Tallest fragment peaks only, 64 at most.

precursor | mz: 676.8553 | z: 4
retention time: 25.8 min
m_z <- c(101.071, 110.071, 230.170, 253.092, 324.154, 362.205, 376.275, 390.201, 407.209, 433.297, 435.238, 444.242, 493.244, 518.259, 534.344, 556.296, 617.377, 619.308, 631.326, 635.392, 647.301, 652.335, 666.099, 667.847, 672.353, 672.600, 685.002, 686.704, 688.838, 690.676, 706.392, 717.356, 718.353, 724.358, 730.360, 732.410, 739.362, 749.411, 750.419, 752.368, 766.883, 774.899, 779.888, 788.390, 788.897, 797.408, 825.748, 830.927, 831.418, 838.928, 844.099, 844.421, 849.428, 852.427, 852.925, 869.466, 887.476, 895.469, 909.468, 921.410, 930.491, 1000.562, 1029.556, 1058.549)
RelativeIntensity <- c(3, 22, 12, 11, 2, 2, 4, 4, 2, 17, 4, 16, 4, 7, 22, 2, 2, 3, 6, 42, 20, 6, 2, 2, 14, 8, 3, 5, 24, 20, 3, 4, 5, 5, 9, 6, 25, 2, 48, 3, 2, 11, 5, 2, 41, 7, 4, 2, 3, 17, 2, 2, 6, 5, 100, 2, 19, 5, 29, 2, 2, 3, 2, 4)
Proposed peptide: [TMT6plex]-C[Carbamidomethyl]QEPC[Carbamidomethyl]K[TMT6plex]DTVQIHDTTGK[TMT6plex]
How sure: 99%
Lower-ranked matches: nothing close
Modified residues: a TMT 6/10/11-plex tag on the N-terminus, carbamidomethylation on C1, carbamidomethylation on C5, a TMT 6/10/11-plex tag on K6 and a TMT 6/10/11-plex tag on K17
Chemical formula: C105[13C]12H193N28[15N]3O37S2
Share of listed intensity explained: 85%
Backbone bonds with an ion: 14 of 16
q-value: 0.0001
From protein: Fibrinogen C-terminal domain-containing protein (FGG, A0ABI7YZQ5)
Protein positions: 161-177
Organism: Felis catus
Order taken from the database: P4-K6
Peak annotations: 376.275 [y1+] | 433.297 [y2+] | 534.344 [y3+] | 635.392 [y4+] | 750.419 [y5+] | 887.476 [y6+] | 444.242 [y6++] | 1000.562 [y7+] | 1029.556 [y14++] | 686.704 [y14+++] | 390.201 [b1+] | 518.259 [b2+] | 647.301 [b3+] | 631.326 [b6++] | 688.838 [b7++] | 739.362 [b8++] | 788.897 [b9++] | 852.925 [b10++] | 909.468 [b11++] | 652.335 [b12+++] | 690.676 [b13+++] | 724.358 [b14+++] | 617.377 [y4-H2O+] | 732.410 [y5-H2O+] | 869.466 [y6-H2O+] | 435.238 [y6-H2O++] | 556.296 [y8-NH3++] | 730.360 [b8-H2O++] | 779.888 [b9-H2O++] | 362.205 [a1+] | 619.308 [a3+] | 672.353 [parent-H2O++++] | 672.600 [parent-NH3++++] | 253.092 [int. HD] | 831.418 [int. PC[Carbamidomethyl]K[TMT6plex]DT] | 930.491 [int. PC[Carbamidomethyl]K[TMT6plex]DTV] | 101.071 [imm. Q] | 110.071 [imm. H] | 230.170 [whole tag]

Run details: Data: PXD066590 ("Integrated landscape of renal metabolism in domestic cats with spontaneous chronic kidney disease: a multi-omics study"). The sample is from Felis catus. Sample details: material: kidney medulla. Digestion enzyme: trypsin. Mass spectrometer: Orbitrap Fusion Lumos.